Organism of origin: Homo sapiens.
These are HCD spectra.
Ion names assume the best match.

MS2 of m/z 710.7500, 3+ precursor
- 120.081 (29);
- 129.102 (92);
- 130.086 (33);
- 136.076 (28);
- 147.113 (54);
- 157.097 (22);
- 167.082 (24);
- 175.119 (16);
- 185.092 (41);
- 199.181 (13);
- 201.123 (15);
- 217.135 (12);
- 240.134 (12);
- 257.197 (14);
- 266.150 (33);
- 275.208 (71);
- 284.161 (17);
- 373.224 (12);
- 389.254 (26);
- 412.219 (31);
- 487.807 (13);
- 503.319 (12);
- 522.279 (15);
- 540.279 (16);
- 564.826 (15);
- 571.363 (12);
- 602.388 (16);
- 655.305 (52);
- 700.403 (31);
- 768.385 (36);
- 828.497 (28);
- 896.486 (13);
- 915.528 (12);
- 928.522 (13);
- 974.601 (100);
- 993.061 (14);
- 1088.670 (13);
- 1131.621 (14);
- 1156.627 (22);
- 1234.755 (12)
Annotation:
ion	m/z
y8	974.60
y1-H2O	129.10
y2	275.21
y1	147.11
b6	655.31
b2	185.09
b7	768.39
b3-H2O	266.15
y1-NH3	130.09
internal PFKVVE	700.40
b4	412.22
imm(F)	120.08
internal IKF	389.25
b2-H2O	167.08
a2	157.10
b10	1156.63
b3	284.16
y5	602.39
b5	540.28
b9++	522.28
y2-H2O	257.20
b8	896.49
y8++	487.81
b16++	928.52
y4	503.32
internal PFKVV	571.36
internal PFK	373.22
y15-NH3++	915.53
y10	1234.76
Sequence: PSVQQDIKFLPFKVVEKK [confident, 99%]
Error: +1.6 ppm
Source protein: Endoplasmic reticulum chaperone BiP (HSPA5, P11021)
Position in protein: 106-123
Protein's organism: Homo sapiens